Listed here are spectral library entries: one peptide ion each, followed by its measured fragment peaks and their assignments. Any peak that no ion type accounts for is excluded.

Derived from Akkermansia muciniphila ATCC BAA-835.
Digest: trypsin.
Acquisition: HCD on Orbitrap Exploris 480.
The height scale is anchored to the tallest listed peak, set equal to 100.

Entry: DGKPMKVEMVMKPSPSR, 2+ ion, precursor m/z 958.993
808.919 [100] <y14^2>
901.480 [63] <y8>
1260.643 [32] <y11>
543.289 [32] <y5>
1161.576 [31] <y10>
950.480 [31] <precursor-NH3^2>
1616.845 [23] <y14>
802.425 [18] <y7>
949.982 [17] <precursor-H2O^2>
671.381 [15] <y6>
1032.532 [14] <y9>
357.195 [13] <int(KPM)>
756.408 [11] <b7>
1388.735 [11] <y12>
283.138 [10] <b3-H2O>
872.967 [9] <y15^2>
1374.696 [9] <b12>
657.338 [8] <b6>
529.242 [8] <b5>
1246.603 [6] <b11>
1115.565 [6] <b10>
885.445 [6] <b8>
738.394 [6] <b7-H2O>
694.871 [5] <y12^2>
186.124 [5] <int(GK)>
456.265 [5] <int(PMKV)>
301.151 [5] <b3>
229.099 [4] <int(PM)>
1016.501 [4] <b9>
1519.787 [4] <y13>
175.119 [3] <y1>
398.205 [3] <b4>
800.408 [3] <y14-NH3^2>
446.233 [3] <y4>
716.345 [3] <int(PMKVEM)>
260.143 [3] <int(MK)>
201.105 [3] <int(PM-CO)>
359.201 [2] <y3>
ID confidence: near certain, 99%

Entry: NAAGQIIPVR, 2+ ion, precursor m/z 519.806
782.489 [100] <y7>
853.531 [82] <y8>
371.240 [59] <y3>
186.088 [51] <b2>
597.409 [49] <y5>
158.092 [43] <a2>
484.327 [42] <y4>
257.124 [24] <b3>
725.472 [24] <y6>
175.119 [17] <y1>
ID confidence: near certain, 99%

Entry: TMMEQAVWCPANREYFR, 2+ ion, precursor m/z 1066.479
1057.976 [100] <precursor-NH3^2>
1324.592 [77] <y10-NH3>
175.119 [67] <y1>
820.896 [67] <y13^2 iso1>
1035.503 [62] <y8-NH3>
820.394 [60] <y13^2>
1138.508 [52] <y9-NH3>
485.251 [43] <y3>
692.272 [39] <b6>
1057.494 [37] <precursor-H2O^2>
233.096 [31] <b2>
1423.654 [31] <y11-NH3>
791.344 [26] <b7>
1052.534 [22] <y8>
1341.626 [21] <y10>
205.101 [20] <a2>
1494.694 [20] <y12-NH3>
674.263 [19] <b6-H2O>
950.441 [17] <y15^2>
493.175 [17] <b4>
389.151 [17] <int(MEQ)>
261.091 [16] <int(ME)>
614.291 [15] <y4>
756.366 [15] <y12^2>
671.318 [15] <y10^2>
364.137 [15] <b3>
1155.522 [14] <y9>
526.770 [13] <y8^2>
621.243 [12] <b5>
460.187 [12] <int(MEQA)>
773.339 [11] <b7-H2O>
104.053 [10] <imm. M>
322.187 [10] <y2>
867.416 [9] <y6-NH3>
977.434 [9] <b8>
811.888 [9] <y13-NH3^2>
1647.705 [9] <b14>
1957.855 [8] <b16>
884.917 [8] <y14^2>
ID confidence: near certain, 99%